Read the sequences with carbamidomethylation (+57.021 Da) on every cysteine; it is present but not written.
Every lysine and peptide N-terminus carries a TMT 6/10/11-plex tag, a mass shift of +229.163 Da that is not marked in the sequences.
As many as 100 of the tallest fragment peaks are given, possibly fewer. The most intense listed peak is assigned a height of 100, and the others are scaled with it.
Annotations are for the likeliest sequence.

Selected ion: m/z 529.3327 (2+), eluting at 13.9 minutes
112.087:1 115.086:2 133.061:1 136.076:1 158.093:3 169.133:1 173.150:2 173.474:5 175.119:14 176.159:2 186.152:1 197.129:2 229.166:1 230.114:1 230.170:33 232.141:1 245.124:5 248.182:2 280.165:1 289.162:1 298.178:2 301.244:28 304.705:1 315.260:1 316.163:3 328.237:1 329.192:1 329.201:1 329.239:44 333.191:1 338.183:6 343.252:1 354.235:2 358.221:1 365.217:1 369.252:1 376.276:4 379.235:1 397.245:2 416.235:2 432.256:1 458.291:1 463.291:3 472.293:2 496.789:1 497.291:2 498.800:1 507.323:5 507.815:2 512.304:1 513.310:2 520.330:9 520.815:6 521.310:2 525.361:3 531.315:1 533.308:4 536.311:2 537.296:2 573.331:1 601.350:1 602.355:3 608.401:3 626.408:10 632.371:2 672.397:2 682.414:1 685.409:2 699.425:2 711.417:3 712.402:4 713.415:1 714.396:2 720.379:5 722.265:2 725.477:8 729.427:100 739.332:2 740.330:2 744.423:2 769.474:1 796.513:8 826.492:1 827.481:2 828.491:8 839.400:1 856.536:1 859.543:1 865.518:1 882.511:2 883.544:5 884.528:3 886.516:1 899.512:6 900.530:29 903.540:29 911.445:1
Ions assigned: 175.119: y1 +R, 333.191: y3 +AS, 432.256: y4 +V, 533.308: y5 +T, 632.371: y6 +V, 729.427: y7 +P, 365.217: y7^2, 329.239: b1 +V, 525.361: b3 +PV, 626.408: b4 +T, 725.477: b5 +V, 796.513: b6 +A, 883.544: b7 +S, 158.093: y1-17, 245.124: y2-17, 316.163: y3-17, 711.417: y7-18, 712.402: y7-17, 608.401: b4-18, 301.244: a1, 520.330: precursor-18^2, 520.815: precursor-17^2, 169.133: int(PV-28), 197.129: int(PV), 280.165: int(PVT-18), 298.178: int(PVT), 397.245: int(PVTV), 112.087: Imm-R-17, 230.170: intact tag
Leading candidate: VPVTVASR
Estimated confidence: very strong
Elemental formula: C44[13C]4H85N12[15N]O13 | Theoretical neutral mass: 1056.6494 Da | Precursor mass error: +1.3 ppm | Matched intensity: 62% | Cleavages seen: 7 of 7 | Protein match: RNA 3'-terminal-phosphate cyclase (ATP) (CHLRE_01g053288v5, A0A2K3E872) | Location: 236-243 | Precursor neutral mass: 1056.651 Da

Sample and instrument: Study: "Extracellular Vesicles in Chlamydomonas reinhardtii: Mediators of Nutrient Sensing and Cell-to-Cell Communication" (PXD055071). In terms of species, the sample is from Chlamydomonas reinhardtii. The proteins underwent trypsin digestion. The instrument was Orbitrap Fusion, and the fragmentation method was HCD.